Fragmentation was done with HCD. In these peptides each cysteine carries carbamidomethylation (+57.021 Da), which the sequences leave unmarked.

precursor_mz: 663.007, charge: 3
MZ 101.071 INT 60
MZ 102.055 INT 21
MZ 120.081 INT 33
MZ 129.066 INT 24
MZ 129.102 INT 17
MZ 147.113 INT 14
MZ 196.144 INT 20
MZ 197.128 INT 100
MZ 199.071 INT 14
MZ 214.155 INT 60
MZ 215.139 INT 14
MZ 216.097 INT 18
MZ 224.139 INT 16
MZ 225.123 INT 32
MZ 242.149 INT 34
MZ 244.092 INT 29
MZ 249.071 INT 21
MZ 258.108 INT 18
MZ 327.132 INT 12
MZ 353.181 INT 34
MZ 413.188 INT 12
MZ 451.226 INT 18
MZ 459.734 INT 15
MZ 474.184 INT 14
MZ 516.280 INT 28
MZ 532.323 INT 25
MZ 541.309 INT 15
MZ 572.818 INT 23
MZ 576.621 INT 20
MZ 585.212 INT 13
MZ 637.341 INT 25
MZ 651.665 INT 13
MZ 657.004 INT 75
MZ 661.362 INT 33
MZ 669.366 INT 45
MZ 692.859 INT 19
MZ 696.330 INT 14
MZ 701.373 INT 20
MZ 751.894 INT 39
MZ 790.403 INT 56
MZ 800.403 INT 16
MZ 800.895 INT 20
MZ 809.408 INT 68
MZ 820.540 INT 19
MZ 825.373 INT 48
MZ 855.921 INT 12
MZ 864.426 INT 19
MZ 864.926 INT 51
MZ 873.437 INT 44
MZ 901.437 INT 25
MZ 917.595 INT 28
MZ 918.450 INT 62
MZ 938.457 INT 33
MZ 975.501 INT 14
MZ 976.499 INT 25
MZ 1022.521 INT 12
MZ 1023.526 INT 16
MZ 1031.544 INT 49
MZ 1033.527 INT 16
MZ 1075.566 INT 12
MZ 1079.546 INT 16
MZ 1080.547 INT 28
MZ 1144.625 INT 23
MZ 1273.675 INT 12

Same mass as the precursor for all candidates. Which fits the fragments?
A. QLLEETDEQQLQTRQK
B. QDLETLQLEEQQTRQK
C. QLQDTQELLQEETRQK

Answer: C (QLQDTQELLQEETRQK). Ion types: b and y; matched: 6 for A, 3 for B and 16 for C.

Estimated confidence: almost certain, 99%
Peak identities:
a1 101.071
Imm-E 102.055
y1-18 129.102
y1 147.113
a2 214.155
int. QD-28 216.097
b2-18 224.139
b2-17 225.123
b2 242.149
int. QD 244.092
int. QE 258.108
b3-17 353.181
y7-17^2 451.226
y7^2 459.734
int. DTQE 474.184
y8^2 516.280
y4 532.323
y9^2 572.818
y10^2 637.341
precursor-18^3 657.004
y5 661.362
y11-17^2 692.859
b6-18 696.330
y11^2 701.373
y12^2 751.894
y6 790.403
y13-18^2 800.403
y13-17^2 800.895
y13^2 809.408
b7-18 825.373
y14-18^2 864.426
y14-17^2 864.926
y14^2 873.437
y7-17 901.437
b8-18 938.457
y8 1031.544
y9 1144.625
y10 1273.675